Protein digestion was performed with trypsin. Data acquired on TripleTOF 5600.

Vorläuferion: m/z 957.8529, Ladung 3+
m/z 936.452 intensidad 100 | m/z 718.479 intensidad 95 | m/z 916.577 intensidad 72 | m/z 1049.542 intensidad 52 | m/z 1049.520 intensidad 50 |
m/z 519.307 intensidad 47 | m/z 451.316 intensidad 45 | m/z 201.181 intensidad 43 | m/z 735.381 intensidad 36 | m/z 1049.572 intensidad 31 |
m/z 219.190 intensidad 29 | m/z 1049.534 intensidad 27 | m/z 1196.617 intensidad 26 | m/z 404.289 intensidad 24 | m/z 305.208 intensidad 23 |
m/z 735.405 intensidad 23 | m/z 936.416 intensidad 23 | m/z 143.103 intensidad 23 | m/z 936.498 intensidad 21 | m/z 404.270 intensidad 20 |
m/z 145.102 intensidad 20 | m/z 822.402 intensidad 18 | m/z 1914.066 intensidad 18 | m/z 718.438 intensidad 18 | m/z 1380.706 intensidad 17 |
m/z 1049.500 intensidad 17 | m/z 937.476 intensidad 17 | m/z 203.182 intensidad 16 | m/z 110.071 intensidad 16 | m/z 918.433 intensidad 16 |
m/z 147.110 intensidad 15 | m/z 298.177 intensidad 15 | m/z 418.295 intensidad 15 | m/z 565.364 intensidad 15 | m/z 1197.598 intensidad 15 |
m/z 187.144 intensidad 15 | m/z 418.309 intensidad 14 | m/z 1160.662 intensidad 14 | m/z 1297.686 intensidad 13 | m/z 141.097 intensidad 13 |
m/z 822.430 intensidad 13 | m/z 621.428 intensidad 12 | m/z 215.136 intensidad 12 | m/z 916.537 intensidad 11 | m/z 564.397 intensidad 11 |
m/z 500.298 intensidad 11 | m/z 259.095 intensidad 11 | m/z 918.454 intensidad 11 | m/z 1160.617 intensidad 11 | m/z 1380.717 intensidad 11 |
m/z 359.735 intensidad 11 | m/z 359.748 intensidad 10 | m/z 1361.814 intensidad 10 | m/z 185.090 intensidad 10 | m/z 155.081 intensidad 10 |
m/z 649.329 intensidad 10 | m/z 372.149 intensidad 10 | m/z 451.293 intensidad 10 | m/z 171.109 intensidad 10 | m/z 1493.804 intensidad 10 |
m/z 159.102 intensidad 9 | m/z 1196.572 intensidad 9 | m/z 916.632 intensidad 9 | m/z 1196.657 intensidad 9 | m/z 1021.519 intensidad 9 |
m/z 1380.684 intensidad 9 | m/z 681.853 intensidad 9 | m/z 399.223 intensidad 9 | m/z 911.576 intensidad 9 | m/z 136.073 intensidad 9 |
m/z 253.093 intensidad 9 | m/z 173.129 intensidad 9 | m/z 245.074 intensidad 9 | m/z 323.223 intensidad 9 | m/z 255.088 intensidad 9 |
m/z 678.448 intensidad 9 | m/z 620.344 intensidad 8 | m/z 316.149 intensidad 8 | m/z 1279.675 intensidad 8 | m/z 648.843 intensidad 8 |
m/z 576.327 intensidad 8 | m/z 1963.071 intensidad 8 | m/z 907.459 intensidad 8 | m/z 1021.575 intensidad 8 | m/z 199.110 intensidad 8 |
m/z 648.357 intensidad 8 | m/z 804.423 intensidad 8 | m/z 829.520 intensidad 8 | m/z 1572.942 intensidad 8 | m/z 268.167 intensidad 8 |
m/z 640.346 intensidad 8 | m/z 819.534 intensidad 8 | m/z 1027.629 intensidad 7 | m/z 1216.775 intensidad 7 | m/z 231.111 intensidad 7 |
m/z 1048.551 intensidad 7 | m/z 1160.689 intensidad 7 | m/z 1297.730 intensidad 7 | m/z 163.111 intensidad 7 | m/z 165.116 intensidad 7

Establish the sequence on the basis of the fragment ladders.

Precursor (3+) at m/z 957.8529: neutral mass 2870.537 Da.

Stepping through the y ions from the C-terminus, beginning from water plus a proton (19.018):
y1 451.316: +432.298 = K(+304.21)
y2 564.397: +113.081 = L/I
y3 621.428: +57.031 = G
y4 718.479: +97.051 = P
y5 819.534: +101.055 = T
y6 916.577: +97.043 = P
y8 1160.662: +244.085 = a gap that may be D + E, or M(+15.99) + P (this step gives no order)
What remains between the final y ion and the whole peptide (MH+)? 1710.88 = an unread stretch

b ladder (N-terminus first), start = proton (1.007):
b1 404.289: +403.282 = V with the terminal +304.21
b2 519.307: +115.018 = D
b3 620.344: +101.037 = T
b4 735.381: +115.037 = D
b5 822.402: +87.021 = S
b6 936.452: +114.050 = N
b7 1049.542: +113.090 = L/I
b8 1196.617: +147.075 = F

Joining the ladders at b 1196.617 and y 1160.662: 515.27 = an unread stretch

What the steps support is (+304.21)-VDTDSNLF{515.27}{244.085}PTPGLK(+304.21); they leave the rest open. Read L as L or I.

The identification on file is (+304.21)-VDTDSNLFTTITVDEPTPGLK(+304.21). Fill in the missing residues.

Gap 515.27 -> TTITV (515.296)
Gap 244.085 -> DE (244.070)
Total: 2870.537 Da calculated, 2870.537 Da from the precursor.

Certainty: firm
Assigned peaks: {"936.452": "b6", "718.479": "y4", "916.577": "y6", "1049.542": "b7", "519.307": "b2", "451.316": "y1", "735.381": "b4", "1196.617": "b8", "404.289": "b1", "822.402": "b5", "1160.662": "y8", "621.428": "y3", "564.397": "y2", "918.454": "b6-H2O", "359.748": "y4^2", "1493.804": "b11-H2O", "1380.684": "b10-H2O", "620.344": "b3", "316.149": "TVD internal", "268.167": "PGL internal", "819.534": "y5", "1027.629": "y7-H2O"}